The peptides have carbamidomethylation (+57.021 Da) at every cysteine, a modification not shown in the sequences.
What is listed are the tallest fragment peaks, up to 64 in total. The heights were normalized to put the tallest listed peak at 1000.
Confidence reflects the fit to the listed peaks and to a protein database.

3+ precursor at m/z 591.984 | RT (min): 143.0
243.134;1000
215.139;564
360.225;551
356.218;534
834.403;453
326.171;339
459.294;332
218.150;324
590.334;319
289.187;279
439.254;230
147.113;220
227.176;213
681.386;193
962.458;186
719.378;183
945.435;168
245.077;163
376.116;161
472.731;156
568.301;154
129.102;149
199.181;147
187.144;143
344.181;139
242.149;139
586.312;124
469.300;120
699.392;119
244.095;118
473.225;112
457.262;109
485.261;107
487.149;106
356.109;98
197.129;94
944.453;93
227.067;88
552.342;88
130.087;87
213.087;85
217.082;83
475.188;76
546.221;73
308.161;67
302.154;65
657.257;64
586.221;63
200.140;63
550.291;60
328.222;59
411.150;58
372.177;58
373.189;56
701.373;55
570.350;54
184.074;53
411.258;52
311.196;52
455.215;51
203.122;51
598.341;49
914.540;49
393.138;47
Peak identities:
- y1+ +K, 147.113
- y2+ +A, 218.150
- y3+ +A, 289.187
- y4+ +A, 360.225
- y5+ +V, 459.294
- y6+ +M, 590.334
- y7+ +E, 719.378
- y8+ +D, 834.403
- y9+ +Q, 962.458
- b2+ +LE, 243.134
- b3+ +I, 356.218
- b4+ +L, 469.300
- b5+ +E, 598.341
- b6+ +T, 699.392
- y1-H2O+, 129.102
- y1-NH3+, 130.087
- y2-H2O+, 200.140
- y7-H2O+, 701.373
- y9-H2O+, 944.453
- y9-NH3+, 945.435
- y9-H2O++, 472.731
- y9-NH3++, 473.225
- b6-H2O+, 681.386
- a2+, 215.139
- a3+, 328.222
- a5+, 570.350
- precursor-NH3+++, 586.312
- IL-CO internal, 199.181
- DE-CO internal, 217.082
- DE-H2O internal, 227.067
- IL internal, 227.176
- LQ internal, 242.149
- QD internal, 244.095
- DE internal, 245.077
- MVA internal, 302.154
- LET-H2O internal, 326.171
- LET internal, 344.181
- MVAA internal, 373.189
- DEM internal, 376.116
- DEMV internal, 475.188
- EILE internal, 485.261
Sequences that fit:
1. LEILETLQDEMVAAAK [secure]
Calculated mass: 1772.9230 Da | Bonds covered: 14 of 15 | From protein: Cytochrome c oxidase subunit 4 (CELE_F36A2.7, P90860) | Position in protein: 147-162 | Organism: Caenorhabditis elegans | Neutral mass: 1772.930 Da | Residues the ladder does not order: L1-E2

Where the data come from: The study covers Caenorhabditis elegans and Homo sapiens. The proteins underwent trypsin digestion. Spectra were recorded on Q Exactive HF using HCD fragmentation.